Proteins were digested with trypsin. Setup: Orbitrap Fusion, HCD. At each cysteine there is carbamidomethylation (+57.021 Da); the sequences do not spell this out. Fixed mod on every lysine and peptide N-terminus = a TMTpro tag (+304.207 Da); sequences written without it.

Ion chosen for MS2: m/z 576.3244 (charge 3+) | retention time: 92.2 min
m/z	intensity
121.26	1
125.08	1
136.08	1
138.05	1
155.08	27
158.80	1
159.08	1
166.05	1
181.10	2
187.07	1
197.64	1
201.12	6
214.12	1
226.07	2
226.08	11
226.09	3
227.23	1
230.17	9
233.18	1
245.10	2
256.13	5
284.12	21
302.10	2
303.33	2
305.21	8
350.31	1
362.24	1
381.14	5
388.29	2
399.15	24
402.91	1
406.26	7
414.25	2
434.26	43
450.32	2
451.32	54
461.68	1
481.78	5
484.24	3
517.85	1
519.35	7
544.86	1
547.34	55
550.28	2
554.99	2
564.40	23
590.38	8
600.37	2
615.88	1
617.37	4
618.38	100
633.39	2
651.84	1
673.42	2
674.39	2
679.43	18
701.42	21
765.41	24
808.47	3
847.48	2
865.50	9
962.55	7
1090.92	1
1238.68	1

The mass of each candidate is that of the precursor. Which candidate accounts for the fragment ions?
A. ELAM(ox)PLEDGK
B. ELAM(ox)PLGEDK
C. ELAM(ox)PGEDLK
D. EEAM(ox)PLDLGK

(C)

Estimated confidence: very high
Peak identities: 618.38 = b3; 547.34 = b2; 451.32 = y1; 434.26 = b1; 155.08 = int. PG; 765.41 = b4; 399.15 = int. PGED; 564.40 = y2; 701.42 = b4-64; 284.12 = int. PGE; 679.43 = y3; 865.50 = y5; 305.21 = whole tag; 590.38 = a3; 519.35 = a2; 962.55 = y6; 406.26 = a1; 481.78 = y6(2+); 808.47 = y4; 302.10 = int. GED; 554.99 = p-64(3+); 600.37 = b3-18; 847.48 = y5-18; 245.10 = int. M(ox)P; 187.07 = int. GE; 159.08 = int. GE-28